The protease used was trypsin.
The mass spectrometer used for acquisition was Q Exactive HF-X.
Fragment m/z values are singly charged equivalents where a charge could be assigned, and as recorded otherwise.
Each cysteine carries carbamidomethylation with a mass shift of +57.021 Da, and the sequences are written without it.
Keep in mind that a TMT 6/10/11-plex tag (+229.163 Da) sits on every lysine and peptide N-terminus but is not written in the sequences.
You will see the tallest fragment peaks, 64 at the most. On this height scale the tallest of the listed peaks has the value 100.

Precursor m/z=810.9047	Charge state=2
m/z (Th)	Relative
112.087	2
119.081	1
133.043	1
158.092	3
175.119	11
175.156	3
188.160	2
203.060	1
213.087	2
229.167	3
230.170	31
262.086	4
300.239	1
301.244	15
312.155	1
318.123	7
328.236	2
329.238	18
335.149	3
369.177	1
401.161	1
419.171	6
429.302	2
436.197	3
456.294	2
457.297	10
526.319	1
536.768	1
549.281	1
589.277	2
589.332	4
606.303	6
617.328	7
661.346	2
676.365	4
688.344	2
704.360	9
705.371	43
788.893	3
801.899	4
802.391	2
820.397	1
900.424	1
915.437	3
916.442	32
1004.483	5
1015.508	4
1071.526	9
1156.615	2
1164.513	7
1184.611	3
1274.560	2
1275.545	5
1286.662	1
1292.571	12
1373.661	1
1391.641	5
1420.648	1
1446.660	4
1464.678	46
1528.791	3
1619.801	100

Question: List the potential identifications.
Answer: VQCSPDVGLTCR
Assignment confidence: almost certain

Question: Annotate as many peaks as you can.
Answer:
mz,ion
175.119,y1+
335.149,y2+
436.197,y3+
549.281,y4+
606.303,y5+
705.371,y6+
820.397,y7+
1004.483,y9+
1164.513,y10+
1292.571,y11+
329.238,b1+
457.297,b2+
617.328,b3+
704.360,b4+
916.442,b6+
1015.508,b7+
1286.662,b10+
158.092,y1-NH3+
318.123,y2-NH3+
419.171,y3-NH3+
589.277,y5-NH3+
688.344,y6-NH3+
900.424,y8-NH3+
1274.560,y11-H2O+
1275.545,y11-NH3+
301.244,a1+
429.302,a2+
589.332,a3+
676.365,a4+
801.899,precursor-H2O++
802.391,precursor-NH3++
213.087,int(PD)
262.086,int(TC)
312.155,int(PDV)
369.177,int(PDVG)
112.087,immonium R-NH3
133.043,immonium C(cam)
230.170,intact tag